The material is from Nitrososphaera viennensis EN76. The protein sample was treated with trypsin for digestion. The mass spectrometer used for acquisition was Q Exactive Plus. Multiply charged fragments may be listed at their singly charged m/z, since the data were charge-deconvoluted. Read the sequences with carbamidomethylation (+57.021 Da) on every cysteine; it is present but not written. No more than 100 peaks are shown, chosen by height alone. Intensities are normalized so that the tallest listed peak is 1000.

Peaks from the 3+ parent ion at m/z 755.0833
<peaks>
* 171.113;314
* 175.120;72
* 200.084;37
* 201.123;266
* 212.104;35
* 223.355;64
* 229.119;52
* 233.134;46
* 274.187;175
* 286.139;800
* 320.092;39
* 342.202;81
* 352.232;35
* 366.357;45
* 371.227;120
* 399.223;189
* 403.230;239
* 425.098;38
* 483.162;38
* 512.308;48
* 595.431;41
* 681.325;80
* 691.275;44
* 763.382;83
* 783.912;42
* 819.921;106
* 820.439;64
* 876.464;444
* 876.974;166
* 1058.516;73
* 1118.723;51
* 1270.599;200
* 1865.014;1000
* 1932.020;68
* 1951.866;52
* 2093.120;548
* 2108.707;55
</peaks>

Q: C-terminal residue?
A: Arginine, written R.

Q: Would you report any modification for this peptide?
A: The answer is no.

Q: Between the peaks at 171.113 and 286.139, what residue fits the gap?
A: Observed difference: 115.026. Matching residue: aspartate (D). Residue mass: 115.027.

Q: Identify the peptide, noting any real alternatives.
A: AVDILLLVRPDYTIYDEVR - firm

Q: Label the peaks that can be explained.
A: 175.120 (y1 +R), 274.187 (y2 +V), 403.230 (y3 +E), 681.325 (y5 +YD), 1058.516 (y8 +YTI), 1270.599 (y10 +PD), 763.382 (y12++ +VR), 819.921 (y13++ +L), 876.464 (y14++ +L), 1865.014 (y15 +L), 2093.120 (y17 +DI), 171.113 (b2 +AV), 286.139 (b3 +D), 399.223 (b4 +I), 512.308 (b5 +L), 371.227 (a4), 201.123 (internal DI-CO), 229.119 (internal DI), 342.202 (internal DIL), 876.974 (y14++ iso1)

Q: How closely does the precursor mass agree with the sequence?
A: +0.9 ppm, based on a calculated m/z of 755.0826.